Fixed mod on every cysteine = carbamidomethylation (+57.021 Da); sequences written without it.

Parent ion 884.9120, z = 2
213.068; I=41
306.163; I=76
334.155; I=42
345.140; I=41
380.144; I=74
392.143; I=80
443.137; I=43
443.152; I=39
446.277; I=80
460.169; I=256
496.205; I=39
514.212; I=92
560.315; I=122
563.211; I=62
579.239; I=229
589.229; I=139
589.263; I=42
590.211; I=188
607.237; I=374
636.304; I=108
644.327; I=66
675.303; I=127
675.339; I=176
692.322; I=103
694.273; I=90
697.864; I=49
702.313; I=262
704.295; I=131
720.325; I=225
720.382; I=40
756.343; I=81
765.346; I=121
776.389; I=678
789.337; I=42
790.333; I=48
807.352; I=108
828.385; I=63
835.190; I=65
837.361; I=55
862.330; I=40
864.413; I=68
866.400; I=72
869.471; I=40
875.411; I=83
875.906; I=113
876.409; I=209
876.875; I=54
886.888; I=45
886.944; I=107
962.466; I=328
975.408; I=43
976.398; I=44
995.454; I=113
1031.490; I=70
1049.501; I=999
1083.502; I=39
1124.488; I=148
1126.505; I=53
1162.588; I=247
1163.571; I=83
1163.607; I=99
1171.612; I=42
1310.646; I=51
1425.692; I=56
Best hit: NTEDFISWTDNSAIR
How sure: 0.99
Formula: C76H113N21O28 | Calculated monoisotopic mass: 1767.8064 Da | Precursor mass error: +1.7 ppm | Intensity explained: 65% | Cleavages seen: 9 of 14 | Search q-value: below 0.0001 | Measured neutral mass: 1767.809 Da | Stretches of unproven order: N1-E3, S12-R15
Ion assignments:
446.277  y_4
560.315  y_5 +N
675.339  y_6 +D
776.389  y_7 +T
962.466  y_8 +W
1049.501  y_9 +S
1162.588  y_10 +I
345.140  b_3 +NTE
460.169  b_4 +D
607.237  b_5 +F
720.325  b_6 +I
807.352  b_7 +S
1031.490  y_9-H2O
443.137  b_4-NH3
589.229  b_5-H2O
590.211  b_5-NH3
702.313  b_6-H2O
789.337  b_7-H2O
790.333  b_7-NH3
976.398  b_8-NH3
579.239  a_5
692.322  a_6
875.906  prec-H2O++
392.143  internal EDF
876.409  prec-H2O++ M+1

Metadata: Taxon: Adineta vaga. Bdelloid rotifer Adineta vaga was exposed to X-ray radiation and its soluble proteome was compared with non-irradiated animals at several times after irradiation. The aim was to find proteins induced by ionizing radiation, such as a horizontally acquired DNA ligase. Sample details: material: whole animal soluble protein extract. The sample was digested using trypsin. Mass spectrometer: timsTOF Pro.